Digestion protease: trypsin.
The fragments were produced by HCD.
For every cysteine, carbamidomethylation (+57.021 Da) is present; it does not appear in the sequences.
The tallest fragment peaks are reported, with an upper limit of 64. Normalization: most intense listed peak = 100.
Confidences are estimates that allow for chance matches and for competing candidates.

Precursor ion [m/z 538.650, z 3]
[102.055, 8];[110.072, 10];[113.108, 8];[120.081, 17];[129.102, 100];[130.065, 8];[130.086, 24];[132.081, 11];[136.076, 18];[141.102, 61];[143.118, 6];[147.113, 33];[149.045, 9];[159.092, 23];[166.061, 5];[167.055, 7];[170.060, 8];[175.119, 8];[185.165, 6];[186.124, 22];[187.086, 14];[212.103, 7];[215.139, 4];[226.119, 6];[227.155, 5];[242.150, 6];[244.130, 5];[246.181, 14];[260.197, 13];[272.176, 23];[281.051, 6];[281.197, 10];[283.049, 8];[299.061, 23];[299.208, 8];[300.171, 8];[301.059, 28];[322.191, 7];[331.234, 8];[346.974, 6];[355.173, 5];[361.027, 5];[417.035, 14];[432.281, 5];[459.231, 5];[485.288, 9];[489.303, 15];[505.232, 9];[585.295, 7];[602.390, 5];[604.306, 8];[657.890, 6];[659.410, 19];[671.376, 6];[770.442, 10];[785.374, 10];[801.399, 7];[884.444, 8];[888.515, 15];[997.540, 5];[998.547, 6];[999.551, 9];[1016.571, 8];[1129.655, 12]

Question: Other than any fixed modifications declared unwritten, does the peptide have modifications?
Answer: None to report.

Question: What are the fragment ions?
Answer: y1 +K 147.113, y2 +L 260.197, y3 +A 331.234, y4 +T 432.281, y5 +G 489.303, y6 +L 602.390, y7 +G 659.410, y9 +TQ 888.515, y10 +Q 1016.571, y11 +L 1129.655, y13++ +GK 657.890, b2 +LW 300.171, b4 +GK 485.288, y1-H2O 129.102, y1-NH3 130.086, y8-NH3 770.442, y10-NH3 999.551, a2 272.176, internal GKL 299.208, imm W 159.092

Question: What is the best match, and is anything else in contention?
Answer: LWGKLQTQGLGTALK (prob. 98%)